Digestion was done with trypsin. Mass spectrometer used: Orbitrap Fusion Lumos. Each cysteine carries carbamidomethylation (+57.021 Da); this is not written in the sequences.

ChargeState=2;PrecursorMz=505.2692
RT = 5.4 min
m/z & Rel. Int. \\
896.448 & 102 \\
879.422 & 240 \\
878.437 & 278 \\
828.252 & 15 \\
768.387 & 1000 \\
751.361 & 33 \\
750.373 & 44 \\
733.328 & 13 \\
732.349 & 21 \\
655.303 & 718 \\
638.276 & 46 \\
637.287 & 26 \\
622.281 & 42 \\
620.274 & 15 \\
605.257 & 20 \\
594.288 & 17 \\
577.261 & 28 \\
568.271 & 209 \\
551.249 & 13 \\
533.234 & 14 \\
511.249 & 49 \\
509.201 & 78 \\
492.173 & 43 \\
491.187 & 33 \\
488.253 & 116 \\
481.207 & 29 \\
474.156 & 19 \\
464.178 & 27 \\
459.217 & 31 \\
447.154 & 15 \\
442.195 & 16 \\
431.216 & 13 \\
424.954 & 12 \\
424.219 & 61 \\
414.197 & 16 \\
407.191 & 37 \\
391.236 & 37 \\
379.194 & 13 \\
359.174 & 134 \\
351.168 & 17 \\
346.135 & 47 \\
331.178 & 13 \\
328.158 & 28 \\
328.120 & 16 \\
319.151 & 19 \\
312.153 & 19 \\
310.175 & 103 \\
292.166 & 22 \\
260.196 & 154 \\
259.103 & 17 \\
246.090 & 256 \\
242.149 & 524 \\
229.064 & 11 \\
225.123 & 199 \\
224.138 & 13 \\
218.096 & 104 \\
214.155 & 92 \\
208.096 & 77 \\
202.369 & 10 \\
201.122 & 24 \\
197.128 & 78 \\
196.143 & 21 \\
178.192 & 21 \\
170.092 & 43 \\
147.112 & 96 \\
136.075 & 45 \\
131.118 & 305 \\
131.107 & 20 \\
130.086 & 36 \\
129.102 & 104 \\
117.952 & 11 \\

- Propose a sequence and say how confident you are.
  IQISGSNYK [almost certain, 99%]

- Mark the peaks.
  {"768.387": "y7", "655.303": "y6", "242.149": "b2", "878.437": "y8-18", "879.422": "y8-17", "568.271": "y5", "225.123": "b2-17", "129.102": "y1-18", "310.175": "y2", "896.448": "y8", "147.112": "y1", "214.155": "a2", "424.219": "y3", "511.249": "y4", "346.135": "int(SGSN)", "638.276": "y6-17", "136.075": "immonium Y", "750.373": "y7-18", "407.191": "y3-17", "130.086": "y1-17", "751.361": "y7-17", "328.158": "y6^2", "637.287": "y6-18", "201.122": "int(IS)", "292.166": "y2-18", "319.151": "y6-18^2", "259.103": "int(GSN)", "224.138": "b2-18", "551.249": "y5-17"}

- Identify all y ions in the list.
  y1, y2, y3, y4, y5, y6, y7 and y8.

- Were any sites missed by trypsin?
  Zero.

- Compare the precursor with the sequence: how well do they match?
  Referenced to the computed m/z of 505.2693, the error is -0.2 ppm.